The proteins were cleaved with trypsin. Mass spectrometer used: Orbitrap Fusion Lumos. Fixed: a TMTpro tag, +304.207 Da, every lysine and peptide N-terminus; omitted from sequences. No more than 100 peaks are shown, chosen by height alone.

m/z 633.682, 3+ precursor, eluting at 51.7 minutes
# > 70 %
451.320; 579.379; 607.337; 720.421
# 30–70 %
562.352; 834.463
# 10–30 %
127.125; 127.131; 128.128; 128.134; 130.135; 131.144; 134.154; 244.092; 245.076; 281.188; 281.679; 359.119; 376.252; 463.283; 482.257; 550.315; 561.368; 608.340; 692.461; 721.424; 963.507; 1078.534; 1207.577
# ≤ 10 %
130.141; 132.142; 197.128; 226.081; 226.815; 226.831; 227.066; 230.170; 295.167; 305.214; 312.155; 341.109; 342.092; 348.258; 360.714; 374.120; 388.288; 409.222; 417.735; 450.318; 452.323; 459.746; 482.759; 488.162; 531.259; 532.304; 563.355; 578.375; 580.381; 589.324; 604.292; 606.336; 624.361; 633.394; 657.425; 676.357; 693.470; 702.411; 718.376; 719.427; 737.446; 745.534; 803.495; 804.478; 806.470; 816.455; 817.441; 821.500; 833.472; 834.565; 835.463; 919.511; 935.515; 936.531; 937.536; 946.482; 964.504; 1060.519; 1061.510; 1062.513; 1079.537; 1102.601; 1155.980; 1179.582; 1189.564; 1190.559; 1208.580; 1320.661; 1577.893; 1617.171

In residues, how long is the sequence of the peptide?
Residues: 12.

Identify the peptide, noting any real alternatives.
ASSGLNEDEIQK 99%

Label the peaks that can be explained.
451.320: y(1), 579.379: y(2), 692.461: y(3), 821.500: y(4), 936.531: y(5), 376.252: b(1), 463.283: b(2), 550.315: b(3), 607.337: b(4), 720.421: b(5), 834.463: b(6), 963.507: b(7), 1078.534: b(8), 1207.577: b(9), 1320.661: b(10), 561.368: y(2)-H2O, 562.352: y(2)-NH3, 281.679: y(2)-NH3++, 803.495: y(4)-H2O, 804.478: y(4)-NH3, 919.511: y(5)-NH3, 532.304: b(3)-H2O, 589.324: b(4)-H2O, 702.411: b(5)-H2O, 816.455: b(6)-H2O, 817.441: b(6)-NH3, 946.482: b(7)-NH3, 1060.519: b(8)-H2O, 1061.510: b(8)-NH3, 1189.564: b(9)-H2O, 1190.559: b(9)-NH3, 348.258: a(1), 806.470: a(6), 935.515: a(7), 1179.582: a(9), 226.081: NE-H2O internal, 227.066: ED-H2O internal, 244.092: NE internal, 245.076: ED internal, 341.109: NED-H2O internal, 359.119: NED internal, 374.120: EDE internal, 488.162: NEDE internal, 305.214: whole tag, 127.125: reporter, 127.131: reporter, 128.128: reporter, 128.134: reporter, 130.135: reporter, 130.141: reporter, 131.144: reporter, 132.142: reporter, 134.154: reporter, 452.323: y(1) 13C, 563.355: y(2)-NH3 13C, 580.381: y(2) 13C, 608.340: b(4) 13C, 693.470: y(3) 13C, 721.424: b(5) 13C, 835.463: b(6) 13C, 937.536: y(5) 13C, 964.504: b(7) 13C, 1062.513: b(8)-NH3 13C, 1079.537: b(8) 13C, 1208.580: b(9) 13C